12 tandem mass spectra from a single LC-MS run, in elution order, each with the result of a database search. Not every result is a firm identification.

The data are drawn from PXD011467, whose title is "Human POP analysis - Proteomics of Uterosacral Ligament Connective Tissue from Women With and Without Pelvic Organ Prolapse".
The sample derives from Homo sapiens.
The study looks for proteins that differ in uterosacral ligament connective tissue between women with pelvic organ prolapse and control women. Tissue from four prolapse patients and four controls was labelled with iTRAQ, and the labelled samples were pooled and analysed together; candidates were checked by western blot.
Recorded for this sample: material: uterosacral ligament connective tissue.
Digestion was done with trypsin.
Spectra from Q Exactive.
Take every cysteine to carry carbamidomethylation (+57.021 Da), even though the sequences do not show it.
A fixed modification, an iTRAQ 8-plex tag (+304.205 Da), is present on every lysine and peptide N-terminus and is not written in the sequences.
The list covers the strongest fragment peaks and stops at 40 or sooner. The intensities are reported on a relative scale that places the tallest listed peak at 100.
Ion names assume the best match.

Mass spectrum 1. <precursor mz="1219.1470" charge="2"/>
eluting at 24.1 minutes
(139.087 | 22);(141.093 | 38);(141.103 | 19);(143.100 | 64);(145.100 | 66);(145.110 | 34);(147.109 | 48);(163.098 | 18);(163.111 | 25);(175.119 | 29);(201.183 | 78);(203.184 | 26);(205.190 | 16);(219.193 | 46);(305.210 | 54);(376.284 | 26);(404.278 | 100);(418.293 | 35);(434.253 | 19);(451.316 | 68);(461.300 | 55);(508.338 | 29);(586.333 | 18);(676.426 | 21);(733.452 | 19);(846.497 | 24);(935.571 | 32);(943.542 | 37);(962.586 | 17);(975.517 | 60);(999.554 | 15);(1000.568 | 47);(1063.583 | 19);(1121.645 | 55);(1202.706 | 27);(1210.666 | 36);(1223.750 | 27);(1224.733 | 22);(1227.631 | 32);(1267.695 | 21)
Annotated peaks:
y1	451.316
y2	508.338
y4	676.426
y5	733.452
y6	846.497
y7	943.542
y8	1000.568
y10	1210.666
y11	1267.695
b1	404.278
b2	461.300
b11	1227.631
a1	376.284
cleaved tag	305.210
Best match: VGPP[Oxidation]GP[Oxidation]SGNAGPP[Oxidation]GPP[Oxidation]GPAGK 0.30; alternatively VGP[Oxidation]P[Oxidation]GPSGNAGPP[Oxidation]GPP[Oxidation]GPAGK 0.30
Localization is not certain.

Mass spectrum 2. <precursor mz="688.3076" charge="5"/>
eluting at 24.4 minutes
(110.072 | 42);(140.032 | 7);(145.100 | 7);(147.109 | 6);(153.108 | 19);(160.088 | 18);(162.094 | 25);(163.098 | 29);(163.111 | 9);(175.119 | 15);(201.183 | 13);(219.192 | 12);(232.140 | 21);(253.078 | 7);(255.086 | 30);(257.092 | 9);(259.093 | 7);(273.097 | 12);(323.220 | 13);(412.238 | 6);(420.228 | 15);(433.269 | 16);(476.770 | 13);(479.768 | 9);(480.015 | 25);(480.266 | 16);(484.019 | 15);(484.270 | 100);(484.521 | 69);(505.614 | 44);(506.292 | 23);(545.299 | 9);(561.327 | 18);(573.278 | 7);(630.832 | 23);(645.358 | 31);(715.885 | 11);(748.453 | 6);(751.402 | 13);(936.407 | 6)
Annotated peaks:
y1	175.119
y2	232.140
y10^2	573.278
y17^2	936.407
imm. H	110.072
Best match: CEHSQALHCHPEACGPDATCVNRPDGR selected as M+2 0.60

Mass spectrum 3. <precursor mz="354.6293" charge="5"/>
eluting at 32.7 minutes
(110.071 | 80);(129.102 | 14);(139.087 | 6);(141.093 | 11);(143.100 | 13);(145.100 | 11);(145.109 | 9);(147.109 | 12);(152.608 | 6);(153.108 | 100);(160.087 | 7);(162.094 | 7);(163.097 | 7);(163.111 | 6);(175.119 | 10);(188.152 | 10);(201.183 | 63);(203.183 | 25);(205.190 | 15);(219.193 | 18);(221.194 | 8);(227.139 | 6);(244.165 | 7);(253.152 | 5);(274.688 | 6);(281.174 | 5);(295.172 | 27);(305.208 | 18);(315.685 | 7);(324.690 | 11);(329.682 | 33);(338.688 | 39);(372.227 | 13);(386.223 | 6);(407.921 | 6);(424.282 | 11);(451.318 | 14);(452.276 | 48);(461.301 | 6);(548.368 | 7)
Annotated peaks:
y1	451.318
y2	548.368
y2^2	274.688
b1	452.276
b2^2	295.172
b3^2	338.688
b5^3	407.921
b3-H2O^2	329.682
b4-H2O^2	386.223
a1	424.282
imm. H	110.071
cleaved tag	305.208
Best match: FHSLKPK 0.95
Mods: only the fixed ones; Elemental formula: C62[13C]21H137N20[15N]3O18; Monoisotopic mass: 1768.1128 Da; Share of listed intensity explained: 41%; Residues the ladder does not order: L4-K5

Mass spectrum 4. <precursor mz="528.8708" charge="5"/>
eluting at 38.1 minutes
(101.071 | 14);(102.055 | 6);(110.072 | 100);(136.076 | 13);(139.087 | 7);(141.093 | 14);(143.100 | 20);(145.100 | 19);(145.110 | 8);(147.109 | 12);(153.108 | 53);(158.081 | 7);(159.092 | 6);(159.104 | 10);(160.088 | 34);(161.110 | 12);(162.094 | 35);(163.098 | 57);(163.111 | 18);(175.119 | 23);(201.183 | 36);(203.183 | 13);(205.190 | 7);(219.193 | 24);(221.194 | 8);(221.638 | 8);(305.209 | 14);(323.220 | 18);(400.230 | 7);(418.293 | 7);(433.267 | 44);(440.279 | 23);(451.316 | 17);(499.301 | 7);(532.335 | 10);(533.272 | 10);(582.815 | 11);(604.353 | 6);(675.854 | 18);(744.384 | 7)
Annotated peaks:
y1	175.119
y4	499.301
y7^2	400.230
y10^2	582.815
y11^2	675.854
y12^2	744.384
b1	433.267
b2	532.335
imm. Q	101.071
imm. E	102.055
imm. H	110.072
imm. W	159.092
Best match: QVQFSEEHWVHESGRPVQR selected as M+1 0.95; alternatively QVQ[Deamidated]FSEEHWVHESGRPVQR 0.05
A deamidated peptide is hard to tell from a heavier isotope of the unmodified one.
Mods: only the fixed ones; Elemental formula: C109[13C]7H175N36[15N]O34; Monoisotopic mass: 2638.3307 Da; Share of listed intensity explained: 33%; Source protein: Basement membrane-specific heparan sulfate proteoglycan core protein (HSPG2, P98160); Organism: Homo sapiens; Residues the ladder does not order: Q3-E7, V10-E12, S13-R15, P16-Q18

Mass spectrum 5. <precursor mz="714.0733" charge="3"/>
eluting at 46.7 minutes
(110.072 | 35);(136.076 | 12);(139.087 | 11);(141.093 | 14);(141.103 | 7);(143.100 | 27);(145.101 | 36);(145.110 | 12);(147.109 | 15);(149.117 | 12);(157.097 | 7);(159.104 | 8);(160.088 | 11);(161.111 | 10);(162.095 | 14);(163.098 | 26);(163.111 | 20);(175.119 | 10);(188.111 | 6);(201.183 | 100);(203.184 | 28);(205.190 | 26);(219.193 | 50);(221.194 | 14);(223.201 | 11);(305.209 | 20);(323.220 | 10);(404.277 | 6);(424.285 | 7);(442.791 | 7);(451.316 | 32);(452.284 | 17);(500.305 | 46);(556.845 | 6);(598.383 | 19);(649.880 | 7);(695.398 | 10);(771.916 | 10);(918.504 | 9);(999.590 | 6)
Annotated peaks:
y1	451.316
y2	598.383
b1	452.284
b2^2	442.791
b3	999.590
b3^2	500.305
b4^2	556.845
b6^2	649.880
b8^2	771.916
y3-H2O	695.398
a1	424.285
cleaved tag	305.209
Best match: FKDLGEEN[Deamidated]FK 0.50; alternatively FKDLGEENFK selected as M+1 0.40
A deamidated peptide is hard to tell from a heavier isotope of the unmodified one.
Source protein: Albumin (ALB, P02768); Organism: Homo sapiens

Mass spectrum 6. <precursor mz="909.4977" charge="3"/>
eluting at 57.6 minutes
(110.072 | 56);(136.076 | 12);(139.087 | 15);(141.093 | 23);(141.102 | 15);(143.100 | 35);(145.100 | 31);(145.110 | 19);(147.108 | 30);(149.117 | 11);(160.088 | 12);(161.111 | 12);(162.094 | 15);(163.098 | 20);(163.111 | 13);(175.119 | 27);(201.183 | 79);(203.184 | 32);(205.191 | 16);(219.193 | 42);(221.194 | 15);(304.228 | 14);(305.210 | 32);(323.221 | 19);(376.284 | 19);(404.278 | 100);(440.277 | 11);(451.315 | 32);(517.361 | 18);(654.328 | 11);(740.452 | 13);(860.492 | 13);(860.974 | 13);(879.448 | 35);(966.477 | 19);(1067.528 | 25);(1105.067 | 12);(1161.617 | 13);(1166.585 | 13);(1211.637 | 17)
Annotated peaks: nothing assigned
Best match: no reliable match

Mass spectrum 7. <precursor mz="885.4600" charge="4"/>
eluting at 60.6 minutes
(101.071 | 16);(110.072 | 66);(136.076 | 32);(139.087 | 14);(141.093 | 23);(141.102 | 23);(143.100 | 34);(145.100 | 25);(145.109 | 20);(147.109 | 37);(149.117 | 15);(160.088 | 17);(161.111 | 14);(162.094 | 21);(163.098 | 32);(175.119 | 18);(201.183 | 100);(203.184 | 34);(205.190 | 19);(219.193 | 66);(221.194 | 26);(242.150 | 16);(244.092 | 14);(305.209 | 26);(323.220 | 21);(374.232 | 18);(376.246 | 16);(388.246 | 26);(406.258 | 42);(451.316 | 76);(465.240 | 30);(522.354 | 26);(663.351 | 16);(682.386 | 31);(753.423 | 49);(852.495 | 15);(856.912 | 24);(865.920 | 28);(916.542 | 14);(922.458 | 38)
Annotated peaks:
y1	451.316
y2	522.354
y3	682.386
y4	753.423
y5	852.495
b1	406.258
b10^2	663.351
b14^2	865.920
b15^2	922.458
b14-H2O^2	856.912
int. AVA	242.150
imm. Q	101.071
imm. H	110.072
Best match: TPGAVNACHLSCSALLQDNIADAVACAK selected as M+3 0.80; alternatively TPGAVNACHLSCSALLQDN[Deamidated]IADAVACAK selected as M+2 0.05
A deamidated peptide is hard to tell from a heavier isotope of the unmodified one.
Source protein: Lysozyme C (LYZ, P61626); Organism: Homo sapiens

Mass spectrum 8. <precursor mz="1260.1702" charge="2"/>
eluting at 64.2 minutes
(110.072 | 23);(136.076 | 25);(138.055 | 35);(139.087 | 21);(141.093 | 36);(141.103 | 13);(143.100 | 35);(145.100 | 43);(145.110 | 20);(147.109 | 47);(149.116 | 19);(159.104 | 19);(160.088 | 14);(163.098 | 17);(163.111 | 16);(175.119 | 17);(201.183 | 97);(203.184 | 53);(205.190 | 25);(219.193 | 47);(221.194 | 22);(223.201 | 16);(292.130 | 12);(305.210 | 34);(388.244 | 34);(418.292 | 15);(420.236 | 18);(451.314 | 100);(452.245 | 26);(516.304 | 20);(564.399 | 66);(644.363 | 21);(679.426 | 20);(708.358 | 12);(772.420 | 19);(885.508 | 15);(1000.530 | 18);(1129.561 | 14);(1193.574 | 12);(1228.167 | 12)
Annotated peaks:
y1	451.314
y2	564.399
y3	679.426
b1	452.245
b3	708.358
b7	1193.574
b2-CH4SO	516.304
b3-CH4SO	644.363
b4-CH4SO	772.420
b5-CH4SO	885.508
b6-CH4SO	1000.530
imm. Y	136.076
cleaved tag	305.210
Best match: M[Oxidation]QQQLDEYQELLDIK selected as M+1 0.80

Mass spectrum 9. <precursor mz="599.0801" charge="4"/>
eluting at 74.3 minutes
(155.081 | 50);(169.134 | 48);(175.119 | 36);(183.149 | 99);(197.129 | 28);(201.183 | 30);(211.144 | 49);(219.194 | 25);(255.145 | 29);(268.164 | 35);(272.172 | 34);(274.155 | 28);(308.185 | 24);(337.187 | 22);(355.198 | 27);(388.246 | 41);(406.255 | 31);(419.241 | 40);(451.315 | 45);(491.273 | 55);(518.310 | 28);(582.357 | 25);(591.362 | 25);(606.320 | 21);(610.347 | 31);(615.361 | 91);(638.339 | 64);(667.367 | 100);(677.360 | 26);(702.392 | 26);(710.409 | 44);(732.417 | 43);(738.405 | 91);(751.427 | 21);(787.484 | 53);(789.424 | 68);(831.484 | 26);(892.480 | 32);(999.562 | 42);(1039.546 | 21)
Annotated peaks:
y1	175.119
y2	272.172
y3	419.241
y4	518.310
y5	615.361
y5^2	308.185
y6	702.392
y7	789.424
y9	999.562
b1	406.255
b3	610.347
b4	667.367
b5	738.405
b7	892.480
b8	1039.546
y2-NH3	255.145
y9-H2O^2	491.273
a3	582.357
a5	710.409
int. PG	155.081
int. PV-CO	169.134
int. PL-CO	183.149
int. PV	197.129
int. PL	211.144
int. PLG	268.164
int. PLGS	355.198
Best match: TFGGAPGFPLGSPLSSPVFPR selected as M+1 0.99
Mods: only the fixed ones; Elemental formula: C106[13C]7H170N27[15N]O29; Monoisotopic mass: 2391.2894 Da; Share of listed intensity explained: 71%; Source protein: Desmin (DES, P17661); Organism: Homo sapiens; Residues the ladder does not order: F2-G3, P6-G7, P9-S12, P13-L14

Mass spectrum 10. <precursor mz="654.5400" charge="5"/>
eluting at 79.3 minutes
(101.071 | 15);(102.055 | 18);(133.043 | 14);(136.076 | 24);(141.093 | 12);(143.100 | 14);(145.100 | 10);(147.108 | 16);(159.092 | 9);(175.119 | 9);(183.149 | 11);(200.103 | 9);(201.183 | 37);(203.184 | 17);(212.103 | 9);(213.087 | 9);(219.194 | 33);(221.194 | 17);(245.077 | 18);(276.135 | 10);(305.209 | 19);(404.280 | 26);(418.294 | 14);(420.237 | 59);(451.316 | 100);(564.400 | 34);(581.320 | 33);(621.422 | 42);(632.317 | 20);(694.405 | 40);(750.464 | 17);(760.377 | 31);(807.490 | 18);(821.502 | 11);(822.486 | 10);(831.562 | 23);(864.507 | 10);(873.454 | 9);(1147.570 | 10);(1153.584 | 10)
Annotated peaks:
y1	451.316
y2	564.400
y4	750.464
y5	821.502
b1	420.237
b3	632.317
b5	760.377
b6	873.454
imm. Q	101.071
imm. E	102.055
cleaved tag	305.209
Best match: DPDAGIDEAQVEQDAQALFQAGELK selected as M+2 0.85
Mods: only the fixed ones; Elemental formula: C127[13C]14H224N36[15N]2O50; Monoisotopic mass: 3265.6564 Da; Share of listed intensity explained: 39%; Source protein: Annexin A5 (ANXA5, P08758); Organism: Homo sapiens; Residues the ladder does not order: P2-D3, A4-G5, D7-Q20, G22-E23

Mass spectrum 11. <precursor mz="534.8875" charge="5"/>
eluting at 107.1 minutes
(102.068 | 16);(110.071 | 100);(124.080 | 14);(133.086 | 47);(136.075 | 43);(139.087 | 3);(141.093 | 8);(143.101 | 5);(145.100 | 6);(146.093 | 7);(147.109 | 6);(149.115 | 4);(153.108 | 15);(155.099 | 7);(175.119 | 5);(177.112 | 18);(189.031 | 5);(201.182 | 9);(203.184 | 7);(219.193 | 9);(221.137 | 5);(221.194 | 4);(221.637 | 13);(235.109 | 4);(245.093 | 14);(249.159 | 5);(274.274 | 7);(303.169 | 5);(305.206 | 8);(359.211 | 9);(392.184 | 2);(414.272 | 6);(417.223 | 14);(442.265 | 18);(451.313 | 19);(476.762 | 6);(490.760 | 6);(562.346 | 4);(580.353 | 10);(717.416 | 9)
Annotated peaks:
y1	451.313
y2	580.353
y3	717.416
y3^2	359.211
b1	442.265
b1^2	221.637
b2^2	303.169
b4^2	417.223
b5^2	490.760
y2-H2O	562.346
a1	414.272
imm. H	110.071
imm. Y	136.075
Best match: HYLDFINHYANLFHEK selected as M+1 0.75

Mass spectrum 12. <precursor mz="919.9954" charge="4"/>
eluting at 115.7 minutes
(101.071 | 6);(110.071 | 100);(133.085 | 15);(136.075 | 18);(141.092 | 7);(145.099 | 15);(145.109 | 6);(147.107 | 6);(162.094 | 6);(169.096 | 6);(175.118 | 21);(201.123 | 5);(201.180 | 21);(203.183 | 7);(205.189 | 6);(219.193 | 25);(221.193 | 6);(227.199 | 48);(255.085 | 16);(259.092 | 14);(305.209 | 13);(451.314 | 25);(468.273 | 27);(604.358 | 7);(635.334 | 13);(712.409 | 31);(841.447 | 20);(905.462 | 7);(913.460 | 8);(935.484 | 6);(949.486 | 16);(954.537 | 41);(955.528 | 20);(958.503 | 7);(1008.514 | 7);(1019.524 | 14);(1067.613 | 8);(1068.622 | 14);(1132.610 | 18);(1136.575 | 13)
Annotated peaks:
y1	175.118
y7	712.409
y8	841.447
y9	954.537
y10	1067.613
b3	604.358
b7	1019.524
b8	1132.610
b9^2	635.334
y18-NH3^2	958.503
b14-H2O^2	913.460
b15-NH3^2	949.486
int. IS	201.123
imm. Q	101.071
imm. H	110.071
cleaved tag	305.209
y10 M+1	1068.622
Best match: EGISQEALHTQMLTAVQEISHLIEPLANAAR selected as M+2 0.85
Mods: only the fixed ones; Elemental formula: C152[13C]7H264N45[15N]O51S; Monoisotopic mass: 3673.9404 Da; Share of listed intensity explained: 51%; Source protein: Talin-1 (TLN1, Q9Y490); Organism: Homo sapiens; Residues the ladder does not order: E1-I3, S4-A7, T10-H21, P25-A30